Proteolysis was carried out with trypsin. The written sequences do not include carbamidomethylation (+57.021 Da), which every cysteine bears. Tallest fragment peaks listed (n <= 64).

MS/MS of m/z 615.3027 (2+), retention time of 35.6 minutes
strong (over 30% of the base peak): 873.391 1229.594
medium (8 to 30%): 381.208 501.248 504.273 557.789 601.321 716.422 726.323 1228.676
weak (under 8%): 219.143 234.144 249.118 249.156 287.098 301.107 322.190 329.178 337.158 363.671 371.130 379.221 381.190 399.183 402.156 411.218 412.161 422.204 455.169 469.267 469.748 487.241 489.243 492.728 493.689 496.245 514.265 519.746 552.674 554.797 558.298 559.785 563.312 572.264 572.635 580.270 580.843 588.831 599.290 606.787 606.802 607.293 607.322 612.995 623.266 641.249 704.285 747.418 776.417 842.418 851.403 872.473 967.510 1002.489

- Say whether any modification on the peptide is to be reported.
  None.

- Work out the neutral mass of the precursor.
  1228.591 Da, obtained as 2 × (m/z − 1.00728).

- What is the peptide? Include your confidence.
  DLKFETDFSK (secure)

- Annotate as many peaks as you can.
  234.144: y2; 363.671: y6^2; 381.208: y3; 492.728: y8-NH3^2; 496.245: y4; 501.248: y8^2; 504.273: b4; 557.789: y9^2; 580.270: y5-NH3; 606.787: p-NH3^2; 726.323: y6; 873.391: y7; 1229.594: p

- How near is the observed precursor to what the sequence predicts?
  Theoretical m/z 615.3061; mass error -5.5 ppm.

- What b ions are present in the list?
  b4.

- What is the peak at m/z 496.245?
  The signal at m/z 496.245 corresponds to y4, namely the last 4 residues (DFSK), charge 1+.

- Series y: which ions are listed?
  y2, y3, y4, y6, y7, y8 and y9.